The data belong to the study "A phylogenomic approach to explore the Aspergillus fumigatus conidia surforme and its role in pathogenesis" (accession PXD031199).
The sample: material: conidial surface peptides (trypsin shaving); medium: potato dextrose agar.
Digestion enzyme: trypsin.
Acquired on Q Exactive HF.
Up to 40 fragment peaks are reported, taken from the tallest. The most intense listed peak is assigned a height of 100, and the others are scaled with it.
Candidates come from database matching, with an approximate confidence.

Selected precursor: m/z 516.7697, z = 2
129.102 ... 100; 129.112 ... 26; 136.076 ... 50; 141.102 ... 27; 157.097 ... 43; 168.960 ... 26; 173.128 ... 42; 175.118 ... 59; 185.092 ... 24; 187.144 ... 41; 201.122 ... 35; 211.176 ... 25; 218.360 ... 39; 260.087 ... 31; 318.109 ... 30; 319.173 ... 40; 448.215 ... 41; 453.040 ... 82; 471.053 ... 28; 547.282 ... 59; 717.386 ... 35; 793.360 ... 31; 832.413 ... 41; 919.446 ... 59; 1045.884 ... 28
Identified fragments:
175.118	y1
319.173	y3
448.215	y4
547.282	y5
717.386	y7
832.413	y8
919.446	y9
201.122	b2
173.128	a2
260.087	SDG internal
129.112	imm(R)
Peptide call: LSDGLVEGSR, probability 99%
PTMs: none
Elemental formula: C42H73N13O17
Mass error: +0.1 ppm
Share of listed intensity explained: 45%
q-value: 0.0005
Order not shown by the fragments: G4-L5, G8-S9